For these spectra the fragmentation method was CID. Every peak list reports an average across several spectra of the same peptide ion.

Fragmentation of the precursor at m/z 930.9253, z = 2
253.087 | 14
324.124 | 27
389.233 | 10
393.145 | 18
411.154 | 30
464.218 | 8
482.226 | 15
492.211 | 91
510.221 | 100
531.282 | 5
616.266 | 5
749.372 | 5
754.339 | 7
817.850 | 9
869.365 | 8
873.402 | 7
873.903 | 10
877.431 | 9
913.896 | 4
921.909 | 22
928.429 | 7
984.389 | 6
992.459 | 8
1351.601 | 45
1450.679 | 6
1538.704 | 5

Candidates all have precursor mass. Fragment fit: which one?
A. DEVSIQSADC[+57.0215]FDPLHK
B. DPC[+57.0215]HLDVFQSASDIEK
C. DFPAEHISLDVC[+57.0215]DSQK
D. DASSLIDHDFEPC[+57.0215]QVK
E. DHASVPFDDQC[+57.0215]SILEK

The answer is E. Ion matches (b and y): 1 for A, 5 for B, 1 for C, 1 for D and 14 for E.

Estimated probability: 0.99
Interpreted peaks:
510.221 → b(5)
492.211 → b(5)-H2O
1351.601 → y(11)
411.154 → b(4)
324.124 → b(3)
921.909 → precursor-H2O++
393.145 → b(4)-H2O
482.226 → a(5)
253.087 → b(2)
873.903 → y(15)++ isotope
389.233 → y(3)
877.431 → y(7)
992.459 → y(8)
869.365 → b(8)
873.402 → y(15)++
754.339 → b(7)
984.389 → b(9)
1450.679 → y(12)
749.372 → y(6)